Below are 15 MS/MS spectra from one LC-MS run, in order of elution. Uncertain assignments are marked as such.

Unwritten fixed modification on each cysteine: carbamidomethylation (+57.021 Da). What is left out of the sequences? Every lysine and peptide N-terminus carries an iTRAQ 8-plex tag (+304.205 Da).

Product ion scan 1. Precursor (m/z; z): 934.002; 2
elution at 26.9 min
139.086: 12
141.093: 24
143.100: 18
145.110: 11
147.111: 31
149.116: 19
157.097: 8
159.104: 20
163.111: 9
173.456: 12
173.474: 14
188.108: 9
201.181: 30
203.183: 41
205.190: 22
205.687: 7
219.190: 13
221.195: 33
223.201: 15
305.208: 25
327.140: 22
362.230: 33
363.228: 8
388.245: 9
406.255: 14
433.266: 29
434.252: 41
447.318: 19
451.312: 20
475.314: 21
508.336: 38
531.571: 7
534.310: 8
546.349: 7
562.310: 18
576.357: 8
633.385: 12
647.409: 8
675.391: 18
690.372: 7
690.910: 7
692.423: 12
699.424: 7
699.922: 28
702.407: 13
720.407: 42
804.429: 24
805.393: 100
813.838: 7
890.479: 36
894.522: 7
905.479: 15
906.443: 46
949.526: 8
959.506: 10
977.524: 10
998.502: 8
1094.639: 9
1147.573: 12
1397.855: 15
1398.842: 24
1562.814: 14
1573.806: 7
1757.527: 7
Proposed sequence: GLTGSP(+15.99)GSP(+15.99)GPDGK
Est. probability: 30%
Next best: GLTGSP(+15.99)GSPGP(+15.99)DGK, 30%
Peaks accounted for for the first candidate: 720.41 is b5, 508.34 is y2, 890.48 is b7, 362.23 is b1, 305.21 is whole tag, 475.31 is b2, 451.31 is y1, 447.32 is a2, 702.41 is b5-18, 1147.57 is b10, 633.39 is b4, 977.52 is b8, 959.51 is b8-18, 576.36 is b3

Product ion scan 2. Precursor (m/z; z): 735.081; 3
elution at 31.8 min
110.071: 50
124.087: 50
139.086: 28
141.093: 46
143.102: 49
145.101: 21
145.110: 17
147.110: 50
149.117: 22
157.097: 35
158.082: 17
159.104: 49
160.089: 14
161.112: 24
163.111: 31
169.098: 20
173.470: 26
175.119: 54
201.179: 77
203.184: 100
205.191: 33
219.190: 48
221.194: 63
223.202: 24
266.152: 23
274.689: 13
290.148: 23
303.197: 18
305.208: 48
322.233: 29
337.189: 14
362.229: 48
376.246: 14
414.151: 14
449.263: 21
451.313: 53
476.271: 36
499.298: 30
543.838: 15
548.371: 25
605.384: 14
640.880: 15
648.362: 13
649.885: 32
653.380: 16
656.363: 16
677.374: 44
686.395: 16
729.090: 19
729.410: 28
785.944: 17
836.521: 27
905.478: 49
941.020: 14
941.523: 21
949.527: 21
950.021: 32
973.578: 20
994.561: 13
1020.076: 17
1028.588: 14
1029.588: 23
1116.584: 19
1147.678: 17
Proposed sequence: GNPTVEVDLHTAKGR isolated at M+1
Est. probability: 75%
Peaks accounted for: 175.12 is y1, 110.07 is immonium H, 305.21 is whole tag, 362.23 is b1, 476.27 is b2, 836.52 is y5, 973.58 is y6, 1116.58 is b8, 729.09 is precursor-17^3+, 656.36 is b4-18, 543.84 is y7^2+

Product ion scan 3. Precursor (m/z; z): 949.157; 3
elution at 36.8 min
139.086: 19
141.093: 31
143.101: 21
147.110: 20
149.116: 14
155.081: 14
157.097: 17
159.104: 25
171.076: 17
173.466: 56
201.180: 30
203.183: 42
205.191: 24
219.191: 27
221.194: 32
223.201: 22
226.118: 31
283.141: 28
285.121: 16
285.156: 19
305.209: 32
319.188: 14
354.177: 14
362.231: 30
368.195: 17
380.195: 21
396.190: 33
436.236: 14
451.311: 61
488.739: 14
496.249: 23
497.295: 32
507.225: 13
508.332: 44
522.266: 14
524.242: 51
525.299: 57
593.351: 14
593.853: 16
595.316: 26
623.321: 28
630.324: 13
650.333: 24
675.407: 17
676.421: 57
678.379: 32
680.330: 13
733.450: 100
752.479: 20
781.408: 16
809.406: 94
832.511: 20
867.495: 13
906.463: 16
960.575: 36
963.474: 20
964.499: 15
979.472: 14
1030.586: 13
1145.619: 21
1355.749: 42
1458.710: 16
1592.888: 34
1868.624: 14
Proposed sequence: GYP(+15.99)GNP(+15.99)GP(+15.99)AGAAGAP(+15.99)GPQGAVGPAGK
Est. probability: 35%
Peaks accounted for: 733.45 is y5, 809.41 is b5, 451.31 is y1, 676.42 is y4, 525.30 is b2, 524.24 is P(+15.99)GPQGA internal, 508.33 is y2, 1355.75 is y12, 960.58 is y8, 678.38 is y12^2+, 305.21 is whole tag, 497.30 is a2, 226.12 is GPA internal, 362.23 is b1, 832.51 is y6, 285.16 is GAVG internal, 593.85 is y10^2+ isotope, 781.41 is a5, 354.18 is PQGA internal, 979.47 is b7, 593.35 is y10^2+

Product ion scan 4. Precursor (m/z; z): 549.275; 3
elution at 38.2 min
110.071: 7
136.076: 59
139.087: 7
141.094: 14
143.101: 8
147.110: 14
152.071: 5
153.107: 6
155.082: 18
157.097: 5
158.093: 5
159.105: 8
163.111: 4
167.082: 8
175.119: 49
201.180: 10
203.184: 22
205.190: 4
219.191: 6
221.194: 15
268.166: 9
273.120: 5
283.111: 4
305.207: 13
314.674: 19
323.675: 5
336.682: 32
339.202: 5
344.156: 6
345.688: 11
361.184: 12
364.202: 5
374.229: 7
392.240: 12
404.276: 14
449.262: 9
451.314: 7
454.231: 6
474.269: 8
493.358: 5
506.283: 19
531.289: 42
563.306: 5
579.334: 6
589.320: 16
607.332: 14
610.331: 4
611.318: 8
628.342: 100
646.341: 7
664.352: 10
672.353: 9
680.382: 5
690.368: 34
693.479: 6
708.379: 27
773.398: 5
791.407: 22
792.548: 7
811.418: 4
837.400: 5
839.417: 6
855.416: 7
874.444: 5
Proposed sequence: SGGTTM(+15.99)YPGIADR
Est. probability: 99%
Peaks accounted for: 628.34 is y6, 136.08 is immonium Y, 175.12 is y1, 531.29 is y5, 690.37 is b5-18, 708.38 is b5, 791.41 is y7, 314.67 is y6^2+, 506.28 is b3, 155.08 is PG internal, 589.32 is b4-18, 607.33 is b4, 392.24 is b1, 361.18 is y3, 449.26 is b2, 268.17 is PGI internal, 611.32 is y6-17, 474.27 is y4, 855.42 is b6, 454.23 is PGIAD internal, 344.16 is y3-17, 158.09 is y1-17, 273.12 is y2-17, 339.20 is PGIA internal, 874.44 is y8-64, 773.40 is y7-18, 837.40 is b6-18, 610.33 is y6-18

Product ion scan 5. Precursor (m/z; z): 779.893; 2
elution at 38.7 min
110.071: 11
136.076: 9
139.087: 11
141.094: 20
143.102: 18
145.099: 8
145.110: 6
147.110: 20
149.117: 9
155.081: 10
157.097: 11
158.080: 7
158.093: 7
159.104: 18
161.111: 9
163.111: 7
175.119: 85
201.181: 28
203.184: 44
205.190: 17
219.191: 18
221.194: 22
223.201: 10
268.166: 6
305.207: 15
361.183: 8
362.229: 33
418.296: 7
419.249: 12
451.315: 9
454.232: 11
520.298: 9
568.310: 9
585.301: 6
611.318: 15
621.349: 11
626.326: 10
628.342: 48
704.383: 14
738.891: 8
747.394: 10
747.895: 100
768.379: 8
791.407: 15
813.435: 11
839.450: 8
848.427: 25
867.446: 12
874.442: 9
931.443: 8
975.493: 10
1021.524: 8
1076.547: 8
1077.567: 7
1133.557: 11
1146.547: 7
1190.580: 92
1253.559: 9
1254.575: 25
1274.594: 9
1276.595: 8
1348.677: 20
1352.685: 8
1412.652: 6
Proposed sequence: GGTTM(+15.99)YPGIADR
Est. probability: 99%
Peaks accounted for: 747.90 is precursor-64^2+, 175.12 is y1, 628.34 is y6, 362.23 is b1, 791.41 is y7, 611.32 is y6-17, 704.38 is b5-64, 867.45 is b6-64, 419.25 is b2, 1133.56 is y11-64, 621.35 is b4, 136.08 is immonium Y, 874.44 is y8-64, 520.30 is b3, 768.38 is b5, 931.44 is b6, 361.18 is y3, 1021.52 is b8-64, 158.09 is y1-17, 268.17 is PGI internal

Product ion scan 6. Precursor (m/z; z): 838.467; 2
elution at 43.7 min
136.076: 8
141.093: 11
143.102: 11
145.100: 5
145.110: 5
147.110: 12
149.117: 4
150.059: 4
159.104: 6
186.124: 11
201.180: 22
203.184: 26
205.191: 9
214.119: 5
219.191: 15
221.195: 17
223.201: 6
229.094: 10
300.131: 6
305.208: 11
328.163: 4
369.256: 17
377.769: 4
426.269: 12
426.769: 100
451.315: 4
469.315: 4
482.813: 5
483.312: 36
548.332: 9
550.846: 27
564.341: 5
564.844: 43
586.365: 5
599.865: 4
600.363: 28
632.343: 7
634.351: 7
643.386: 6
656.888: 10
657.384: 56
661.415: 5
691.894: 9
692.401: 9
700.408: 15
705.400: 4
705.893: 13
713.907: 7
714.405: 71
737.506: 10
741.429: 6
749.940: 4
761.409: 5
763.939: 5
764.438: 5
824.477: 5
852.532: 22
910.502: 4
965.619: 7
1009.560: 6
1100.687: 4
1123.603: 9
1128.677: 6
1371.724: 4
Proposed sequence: KDLYANNVM
Est. probability: 99%
Peaks accounted for: 714.41 is b7^2+, 657.38 is b6^2+, 564.84 is b4^2+, 600.36 is b5^2+, 852.53 is b2, 705.89 is b7-17^2+, 737.51 is b1, 136.08 is immonium Y, 965.62 is b3, 1128.68 is b4, 300.13 is ANN internal, 764.44 is b8^2+ isotope, 763.94 is b8^2+, 705.40 is b7-18^2+, 150.06 is y1, 1100.69 is a4

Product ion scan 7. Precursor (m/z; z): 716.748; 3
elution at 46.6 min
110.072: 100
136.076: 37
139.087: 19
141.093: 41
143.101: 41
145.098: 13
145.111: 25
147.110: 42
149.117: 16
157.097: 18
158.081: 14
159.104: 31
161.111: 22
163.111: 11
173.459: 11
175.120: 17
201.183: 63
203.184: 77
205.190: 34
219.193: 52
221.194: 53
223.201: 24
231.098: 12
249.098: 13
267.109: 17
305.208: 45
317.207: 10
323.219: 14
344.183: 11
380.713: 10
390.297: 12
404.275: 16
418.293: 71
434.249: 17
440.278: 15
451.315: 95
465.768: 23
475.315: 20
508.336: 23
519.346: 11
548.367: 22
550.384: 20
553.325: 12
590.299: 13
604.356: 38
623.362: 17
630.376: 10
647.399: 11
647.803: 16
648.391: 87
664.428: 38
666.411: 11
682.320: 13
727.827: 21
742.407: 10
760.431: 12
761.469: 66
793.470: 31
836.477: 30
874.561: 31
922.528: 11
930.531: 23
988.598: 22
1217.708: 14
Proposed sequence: LTEIINTQHENVK isolated at M+1
Est. probability: 99%
Peaks accounted for: 110.07 is immonium H, 451.32 is y1, 648.39 is b3, 418.29 is b1, 761.47 is b4, 664.43 is y3, 793.47 is y4, 874.56 is b5, 930.53 is y5, 465.77 is y5^2+, 988.60 is b6, 550.38 is y2, 1217.71 is b8, 390.30 is a1, 344.18 is TEI internal, 647.40 is y3-17, 519.35 is b2, 742.41 is b10^2+, 630.38 is b3-18

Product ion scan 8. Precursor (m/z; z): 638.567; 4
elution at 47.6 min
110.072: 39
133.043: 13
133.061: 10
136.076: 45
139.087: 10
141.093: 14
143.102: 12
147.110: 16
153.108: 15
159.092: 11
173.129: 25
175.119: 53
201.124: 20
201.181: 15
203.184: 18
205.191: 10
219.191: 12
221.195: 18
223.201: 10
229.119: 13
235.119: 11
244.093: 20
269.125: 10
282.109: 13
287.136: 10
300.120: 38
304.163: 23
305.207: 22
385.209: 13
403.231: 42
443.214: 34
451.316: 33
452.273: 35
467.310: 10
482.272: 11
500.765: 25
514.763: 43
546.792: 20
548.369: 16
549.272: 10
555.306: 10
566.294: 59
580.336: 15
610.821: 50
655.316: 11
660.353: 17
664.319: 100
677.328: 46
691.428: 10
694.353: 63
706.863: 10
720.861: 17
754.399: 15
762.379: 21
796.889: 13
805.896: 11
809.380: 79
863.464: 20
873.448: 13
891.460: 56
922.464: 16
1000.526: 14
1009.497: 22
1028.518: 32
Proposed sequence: FQSSHHPSDITSLDQYVER isolated at M+1
Est. probability: 99%
Peaks accounted for: 664.32 is b9^2+, 809.38 is y6, 694.35 is y5, 566.29 is y4, 891.46 is b5, 175.12 is y1, 677.33 is y5-17, 136.08 is immonium Y, 514.76 is b6^2+, 403.23 is y3, 110.07 is immonium H, 300.12 is PSD internal, 452.27 is b1, 443.21 is b9^3+, 1028.52 is b6, 173.13 is SL-28 internal, 304.16 is y2, 1009.50 is y8, 762.38 is b11-18^2+, 863.46 is a5, 244.09 is DQ internal, 201.12 is SL internal, 720.86 is b10^2+, 922.46 is y7, 754.40 is b4, 580.34 is b2, 1000.53 is a6, 282.11 is PSD-18 internal, 873.45 is b5-18, 229.12 is DI internal, 235.12 is HP internal, 805.90 is b12-18^2+, 655.32 is b9-18^2+, 549.27 is y4-17, 287.14 is y2-17

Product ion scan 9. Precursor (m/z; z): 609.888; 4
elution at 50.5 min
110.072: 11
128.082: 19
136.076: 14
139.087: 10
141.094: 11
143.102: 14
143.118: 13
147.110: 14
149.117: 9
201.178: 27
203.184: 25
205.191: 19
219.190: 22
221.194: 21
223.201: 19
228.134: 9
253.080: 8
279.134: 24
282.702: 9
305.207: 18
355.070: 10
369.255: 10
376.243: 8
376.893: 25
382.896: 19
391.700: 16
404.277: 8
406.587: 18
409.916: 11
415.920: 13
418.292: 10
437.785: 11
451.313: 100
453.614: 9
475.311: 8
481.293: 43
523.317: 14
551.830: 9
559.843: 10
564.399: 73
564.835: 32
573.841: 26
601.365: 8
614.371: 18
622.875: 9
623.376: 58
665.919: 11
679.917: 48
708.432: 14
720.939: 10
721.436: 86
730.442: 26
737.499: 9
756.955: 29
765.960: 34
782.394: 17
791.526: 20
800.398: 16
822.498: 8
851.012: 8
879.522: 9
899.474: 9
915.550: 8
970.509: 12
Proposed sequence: KHGNTVLTALGGILK isolated at M+2
Est. probability: 99%
Peaks accounted for: 451.31 is y1, 721.44 is b8-18^2+, 564.40 is y2, 623.38 is b6^2+, 679.92 is b7^2+, 765.96 is b9^2+, 564.84 is b5-18^2+, 756.96 is b9-18^2+, 573.84 is b5^2+, 730.44 is b8^2+, 791.53 is y5, 382.90 is b5^3+, 614.37 is b6-18^2+, 523.32 is b4^2+, 415.92 is b6^3+, 110.07 is immonium H, 437.79 is b2^2+, 369.26 is b1^2+, 879.52 is b12^2+, 453.61 is b7^3+, 228.13 is LGG internal, 282.70 is y2^2+, 737.50 is b1, 851.01 is b11^2+, 822.50 is b10^2+

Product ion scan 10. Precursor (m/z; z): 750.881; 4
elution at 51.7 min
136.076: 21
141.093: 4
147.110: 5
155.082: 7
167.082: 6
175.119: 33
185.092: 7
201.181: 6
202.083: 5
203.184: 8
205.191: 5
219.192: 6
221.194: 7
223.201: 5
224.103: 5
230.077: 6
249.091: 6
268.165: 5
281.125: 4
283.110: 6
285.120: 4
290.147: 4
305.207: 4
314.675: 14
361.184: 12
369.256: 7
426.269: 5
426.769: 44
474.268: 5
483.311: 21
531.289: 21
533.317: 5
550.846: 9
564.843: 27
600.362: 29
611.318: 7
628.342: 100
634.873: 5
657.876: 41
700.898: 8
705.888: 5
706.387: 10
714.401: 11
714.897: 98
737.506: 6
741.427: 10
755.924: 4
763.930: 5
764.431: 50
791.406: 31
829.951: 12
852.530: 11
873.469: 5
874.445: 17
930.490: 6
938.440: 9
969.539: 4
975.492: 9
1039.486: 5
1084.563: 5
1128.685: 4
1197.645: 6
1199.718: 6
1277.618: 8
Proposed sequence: KDLYAN(+0.98)NVMSGGTTM(+15.99)YPGIADR isolated at M+1
Est. probability: 85%
Next best: KDLYANN(+0.98)VMSGGTTM(+15.99)YPGIADR isolated at M+1, 5%
Peaks accounted for for the first candidate: 628.34 is y6, 714.90 is b7^2+, 764.43 is b8^2+, 426.77 is b2^2+, 657.88 is b6^2+, 175.12 is y1, 791.41 is y7, 600.36 is b5^2+, 564.84 is b4^2+, 483.31 is b3^2+, 136.08 is immonium Y, 531.29 is y5, 314.68 is y6^2+, 829.95 is b9^2+, 361.18 is y3, 852.53 is b2, 706.39 is b7-17^2+, 938.44 is y8, 975.49 is y9-64, 155.08 is PG internal, 611.32 is y6-17, 369.26 is b1^2+, 930.49 is b12^2+, 230.08 is N(+0.98)N internal, 1199.72 is b5, 249.09 is TM(+15.99) internal, 737.51 is b1, 268.17 is PGI internal, 202.08 is SGG internal, 474.27 is y4, 1039.49 is y9, 873.47 is b10^2+, 705.89 is b7-18^2+, 1128.69 is b4, 290.15 is y2, 755.92 is b8-17^2+

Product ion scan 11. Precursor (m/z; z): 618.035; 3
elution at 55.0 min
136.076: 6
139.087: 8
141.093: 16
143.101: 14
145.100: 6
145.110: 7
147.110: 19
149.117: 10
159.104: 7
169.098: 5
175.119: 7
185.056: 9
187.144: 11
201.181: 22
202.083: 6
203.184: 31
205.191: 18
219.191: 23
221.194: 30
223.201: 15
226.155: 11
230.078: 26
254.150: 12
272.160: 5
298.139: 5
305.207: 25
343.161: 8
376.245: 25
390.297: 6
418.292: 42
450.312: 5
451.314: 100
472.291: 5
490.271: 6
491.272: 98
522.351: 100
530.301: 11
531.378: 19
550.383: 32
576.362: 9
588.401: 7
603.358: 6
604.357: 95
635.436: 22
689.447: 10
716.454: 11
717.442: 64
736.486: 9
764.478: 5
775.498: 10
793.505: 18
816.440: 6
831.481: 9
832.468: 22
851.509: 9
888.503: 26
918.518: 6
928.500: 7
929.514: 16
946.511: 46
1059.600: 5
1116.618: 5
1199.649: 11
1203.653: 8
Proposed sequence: ADLIN(+0.98)NLGTIAK
Est. probability: 75%
Next best: ADLINN(+0.98)LGTIAK, 25%
Peaks accounted for for the first candidate: 522.35 is y2, 451.31 is y1, 491.27 is b2, 604.36 is b3, 717.44 is b4, 946.51 is b6, 230.08 is N(+0.98)N internal, 376.25 is b1, 832.47 is b5, 635.44 is y3, 793.51 is y5, 254.15 is LGT-18 internal, 1199.65 is b9-18, 775.50 is y5-18, 689.45 is a4, 576.36 is a3, 736.49 is y4, 343.16 is IN(+0.98)N internal, 928.50 is b6-18, 202.08 is N(+0.98)N-28 internal, 918.52 is a6, 1059.60 is b7, 1116.62 is b8, 272.16 is LGT internal

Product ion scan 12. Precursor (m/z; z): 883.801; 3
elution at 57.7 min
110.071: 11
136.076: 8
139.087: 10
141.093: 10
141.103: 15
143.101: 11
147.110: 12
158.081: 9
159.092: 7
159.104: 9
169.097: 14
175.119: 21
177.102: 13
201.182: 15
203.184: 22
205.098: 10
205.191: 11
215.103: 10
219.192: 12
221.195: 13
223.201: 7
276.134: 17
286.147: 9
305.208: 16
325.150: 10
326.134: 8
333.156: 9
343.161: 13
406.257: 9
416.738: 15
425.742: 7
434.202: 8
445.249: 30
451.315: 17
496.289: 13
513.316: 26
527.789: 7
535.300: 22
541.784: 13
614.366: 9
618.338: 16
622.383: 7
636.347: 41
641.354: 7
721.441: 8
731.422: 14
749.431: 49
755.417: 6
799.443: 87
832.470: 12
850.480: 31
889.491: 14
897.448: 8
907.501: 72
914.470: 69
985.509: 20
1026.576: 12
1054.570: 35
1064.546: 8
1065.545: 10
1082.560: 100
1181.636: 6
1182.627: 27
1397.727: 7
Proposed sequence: TETITGFQVDAVPAN(+0.98)GQTPIQR isolated at M+1
Est. probability: 90%
Peaks accounted for: 1082.56 is y10, 799.44 is y7, 907.50 is b6, 914.47 is y8, 749.43 is b4, 636.35 is b3, 1054.57 is b7, 850.48 is b5, 1182.63 is b8, 513.32 is y4, 535.30 is b2, 175.12 is y1, 985.51 is y9, 276.13 is FQ internal, 618.34 is b3-18, 141.10 is PA-28 internal, 889.49 is b6-18, 169.10 is PA internal, 731.42 is b4-18, 177.10 is GF-28 internal, 541.78 is y10^2+, 343.16 is QVD internal, 496.29 is y4-17, 1026.58 is a7, 832.47 is b5-18, 1065.55 is y10-17, 215.10 is VD internal, 205.10 is GF internal, 286.15 is y2-17, 333.16 is GFQ internal, 614.37 is y5, 406.26 is b1, 721.44 is a4, 434.20 is TGFQ internal, 1064.55 is y10-18, 897.45 is y8-17, 1181.64 is y11

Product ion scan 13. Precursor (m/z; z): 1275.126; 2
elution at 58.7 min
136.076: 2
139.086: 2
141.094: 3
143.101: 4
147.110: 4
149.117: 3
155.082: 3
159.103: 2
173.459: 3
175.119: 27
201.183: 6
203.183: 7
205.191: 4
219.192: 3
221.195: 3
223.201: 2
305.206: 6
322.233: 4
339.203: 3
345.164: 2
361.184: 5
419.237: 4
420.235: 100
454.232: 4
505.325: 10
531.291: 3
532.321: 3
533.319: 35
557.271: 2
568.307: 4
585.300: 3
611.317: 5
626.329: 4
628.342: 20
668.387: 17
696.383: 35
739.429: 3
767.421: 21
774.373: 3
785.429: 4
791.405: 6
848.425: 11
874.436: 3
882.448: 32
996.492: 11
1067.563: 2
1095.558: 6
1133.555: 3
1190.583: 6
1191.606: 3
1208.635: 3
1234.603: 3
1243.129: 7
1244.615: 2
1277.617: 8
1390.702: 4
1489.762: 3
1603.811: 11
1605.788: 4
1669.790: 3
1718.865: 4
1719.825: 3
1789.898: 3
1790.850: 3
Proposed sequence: DLYAN(+0.98)NVLSGGTTM(+15.99)YPGIADR
Est. probability: 98%
Peaks accounted for: 420.24 is b1, 533.32 is b2, 696.38 is b3, 882.45 is b5, 175.12 is y1, 767.42 is b4, 628.34 is y6, 668.39 is a3, 1603.81 is y16-64, 996.49 is b6, 505.33 is a2, 1277.62 is y13-64, 1243.13 is precursor-64^2+, 791.41 is y7, 1095.56 is b7, 1190.58 is y12-64, 611.32 is y6-17, 361.18 is y3, 739.43 is a4, 155.08 is PG internal, 774.37 is y7-17, 1191.61 is b8-17, 1208.64 is b8, 531.29 is y5, 1489.76 is y15-64, 1133.56 is y11-64, 339.20 is PGIA internal, 874.44 is y8-64, 136.08 is immonium Y, 1067.56 is a7

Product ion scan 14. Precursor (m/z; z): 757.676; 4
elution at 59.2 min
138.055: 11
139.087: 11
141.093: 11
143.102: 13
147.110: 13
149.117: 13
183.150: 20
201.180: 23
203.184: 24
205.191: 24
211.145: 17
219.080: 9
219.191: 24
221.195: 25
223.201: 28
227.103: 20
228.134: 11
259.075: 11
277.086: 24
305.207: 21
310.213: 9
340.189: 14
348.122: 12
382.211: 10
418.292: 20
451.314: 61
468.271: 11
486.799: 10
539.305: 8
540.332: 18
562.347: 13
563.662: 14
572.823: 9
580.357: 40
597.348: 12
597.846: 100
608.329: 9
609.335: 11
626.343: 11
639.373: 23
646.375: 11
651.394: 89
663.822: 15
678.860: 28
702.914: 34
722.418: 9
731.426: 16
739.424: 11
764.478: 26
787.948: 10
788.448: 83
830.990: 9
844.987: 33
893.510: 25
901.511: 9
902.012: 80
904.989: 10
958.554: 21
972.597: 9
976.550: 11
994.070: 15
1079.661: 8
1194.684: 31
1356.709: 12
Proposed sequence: LNKDDPIGNINLAM(+15.99)EIAEK isolated at M+1
Est. probability: 99%
Peaks accounted for: 597.85 is b5^2+, 651.39 is y3, 788.45 is b9^2+, 902.01 is b11^2+, 451.31 is y1, 580.36 is y2, 702.91 is b7^2+, 844.99 is b10^2+, 1194.68 is b5, 764.48 is y4, 893.51 is y5, 277.09 is M(+15.99)E internal, 958.55 is b12^2+, 183.15 is PI-28 internal, 418.29 is b1, 540.33 is b4^2+, 211.15 is PI internal, 731.43 is b8^2+, 994.07 is b13^2+, 562.35 is y2-18, 348.12 is AM(+15.99)E internal, 259.08 is M(+15.99)E-18 internal, 976.55 is y6-64, 646.38 is b6^2+, 609.34 is PIGNIN internal, 228.13 is NI internal, 722.42 is b8-18^2+, 219.08 is AM(+15.99) internal, 1079.66 is b4

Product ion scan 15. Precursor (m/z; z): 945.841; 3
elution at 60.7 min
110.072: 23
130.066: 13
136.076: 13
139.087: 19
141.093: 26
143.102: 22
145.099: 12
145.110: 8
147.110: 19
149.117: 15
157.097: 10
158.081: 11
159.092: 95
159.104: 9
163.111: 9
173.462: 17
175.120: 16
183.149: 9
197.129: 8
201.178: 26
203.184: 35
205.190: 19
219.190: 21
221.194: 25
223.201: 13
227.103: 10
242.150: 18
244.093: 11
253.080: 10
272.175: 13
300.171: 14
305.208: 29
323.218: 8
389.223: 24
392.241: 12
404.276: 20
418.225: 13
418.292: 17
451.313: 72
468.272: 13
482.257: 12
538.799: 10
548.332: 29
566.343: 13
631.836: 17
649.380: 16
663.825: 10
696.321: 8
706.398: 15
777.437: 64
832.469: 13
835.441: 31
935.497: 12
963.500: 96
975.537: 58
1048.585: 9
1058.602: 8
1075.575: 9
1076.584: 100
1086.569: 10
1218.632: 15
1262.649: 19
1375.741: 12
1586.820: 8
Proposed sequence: SGVTGEQIWLQINEPTPNDK isolated at M+1
Est. probability: 98%
Peaks accounted for: 1076.58 is b8, 963.50 is b7, 159.09 is immonium W, 451.31 is y1, 777.44 is y4, 975.54 is y6, 835.44 is b6, 548.33 is b3, 389.22 is y4^2+, 1262.65 is b9, 242.15 is QI internal, 649.38 is b4, 1218.63 is y8, 706.40 is b5, 300.17 is IW internal, 272.18 is IW-28 internal, 566.34 is y2, 392.24 is b1, 1375.74 is b10, 244.09 is NE internal, 227.10 is EP internal, 157.10 is GV internal, 1086.57 is y7-18, 1048.59 is a8

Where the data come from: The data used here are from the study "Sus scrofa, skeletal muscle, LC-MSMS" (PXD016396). Sample origin: Sus scrofa domesticus. Sample conditions: run type: fraction series; strain: Duroc x Landrace x Large White crossbred; material: longissimus dorsi skeletal muscle; multiplexed diets: control (1.31% lysine), lysine deficiency (0.83% lysine), lysine rescue, pooled reference; fraction: 14. The digest was prepared with trypsin. MS2 spectra: HCD, acquired on Orbitrap Fusion.